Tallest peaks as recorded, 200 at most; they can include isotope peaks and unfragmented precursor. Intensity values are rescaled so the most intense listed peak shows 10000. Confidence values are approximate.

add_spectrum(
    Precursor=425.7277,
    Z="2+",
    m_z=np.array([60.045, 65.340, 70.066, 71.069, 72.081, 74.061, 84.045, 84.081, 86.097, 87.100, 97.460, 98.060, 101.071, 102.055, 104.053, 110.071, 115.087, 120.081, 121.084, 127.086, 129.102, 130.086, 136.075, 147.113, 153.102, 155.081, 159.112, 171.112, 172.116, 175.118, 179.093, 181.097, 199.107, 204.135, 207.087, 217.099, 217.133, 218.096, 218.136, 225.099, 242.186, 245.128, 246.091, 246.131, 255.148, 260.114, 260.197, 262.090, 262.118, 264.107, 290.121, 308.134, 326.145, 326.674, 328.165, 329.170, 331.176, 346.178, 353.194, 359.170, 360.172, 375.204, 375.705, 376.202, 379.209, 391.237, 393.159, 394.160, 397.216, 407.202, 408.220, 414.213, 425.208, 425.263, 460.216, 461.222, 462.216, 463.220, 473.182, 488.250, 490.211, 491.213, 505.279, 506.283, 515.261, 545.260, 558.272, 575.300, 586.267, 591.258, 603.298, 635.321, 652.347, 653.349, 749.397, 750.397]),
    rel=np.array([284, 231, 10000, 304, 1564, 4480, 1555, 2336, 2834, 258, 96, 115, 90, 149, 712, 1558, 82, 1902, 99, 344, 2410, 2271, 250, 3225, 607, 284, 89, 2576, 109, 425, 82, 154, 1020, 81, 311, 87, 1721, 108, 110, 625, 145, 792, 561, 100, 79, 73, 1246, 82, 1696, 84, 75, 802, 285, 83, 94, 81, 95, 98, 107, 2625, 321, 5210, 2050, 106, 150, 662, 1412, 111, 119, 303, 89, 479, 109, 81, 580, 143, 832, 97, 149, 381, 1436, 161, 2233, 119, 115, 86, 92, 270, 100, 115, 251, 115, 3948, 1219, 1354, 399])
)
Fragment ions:
mz,ion
147.113,y1 +K
260.197,y2 +L
391.237,y3 +M
505.279,y4 +N
652.347,y5 +F
326.674,y5(2+)
749.397,y6 +P
375.204,y6(2+)
199.107,b2 +TP
346.178,b3 +F
460.216,b4 +N
591.258,b5 +M
129.102,y1-18
130.086,y1-17
242.186,y2-18
488.250,y4-17
635.321,y5-17
181.097,b2-18
328.165,b3-18
74.061,a1
171.112,a2
217.133,internal PF-28
218.096,internal NM-28
245.128,internal PF
246.091,internal NM
262.118,internal FN
359.170,internal PFN
393.159,internal FNM
490.211,internal PFNM
603.298,internal PFNML
70.066,immonium P
84.081,immonium K-17
86.097,immonium L/I
104.053,immonium M
120.081,immonium F
71.069,immonium P M+1
87.100,immonium L/I M+1
121.084,immonium F M+1
172.116,a2 M+1
218.136,internal PF-28 M+1
246.131,internal PF M+1
360.172,internal PFN M+1
375.705,y6(2+) M+1
394.160,internal FNM M+1
461.222,b4 M+1
491.213,internal PFNM M+1
506.283,y4 M+1
653.349,y5 M+1
750.397,y6 M+1
Best hit: TPFNMLK, almost certain
Modified residues: none | Precursor mass error: -1.2 ppm | Precursor neutral mass: 849.441 Da | Peptide ends: one end was not made by the enzyme | Residues whose order the peaks leave open: none

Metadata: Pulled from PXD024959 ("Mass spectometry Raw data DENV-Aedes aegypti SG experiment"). Organisms in this study: Aedes aegypti and Dengue virus. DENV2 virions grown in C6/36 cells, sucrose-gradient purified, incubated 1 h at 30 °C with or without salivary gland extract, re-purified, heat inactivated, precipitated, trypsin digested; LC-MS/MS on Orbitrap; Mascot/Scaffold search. Protease for the digest: trypsin.